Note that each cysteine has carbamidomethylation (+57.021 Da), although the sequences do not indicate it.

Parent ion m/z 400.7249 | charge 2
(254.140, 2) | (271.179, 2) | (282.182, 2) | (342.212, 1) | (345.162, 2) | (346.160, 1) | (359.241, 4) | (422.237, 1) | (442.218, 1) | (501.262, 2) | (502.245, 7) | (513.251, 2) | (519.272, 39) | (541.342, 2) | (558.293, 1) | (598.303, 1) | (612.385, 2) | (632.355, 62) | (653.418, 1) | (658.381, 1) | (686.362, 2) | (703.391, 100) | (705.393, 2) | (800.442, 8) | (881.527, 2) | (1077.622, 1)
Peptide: PALCALR (40%) or PALACLR (35%)
Identified fragments under the best match: [(271.18, "y2-17"), (282.18, "b3"), (342.21, "y3-17"), (345.16, "int ALC"), (359.24, "y3"), (442.22, "b4"), (501.26, "y4-18"), (502.25, "y4-17"), (513.25, "b5"), (519.27, "y4"), (632.36, "y5"), (686.36, "y6-17"), (703.39, "y6"), (800.44, "parent")]

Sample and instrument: The biological source of the sample is Mus musculus. The protein sample was treated with trypsin for digestion. Spectra were acquired on timsTOF Pro.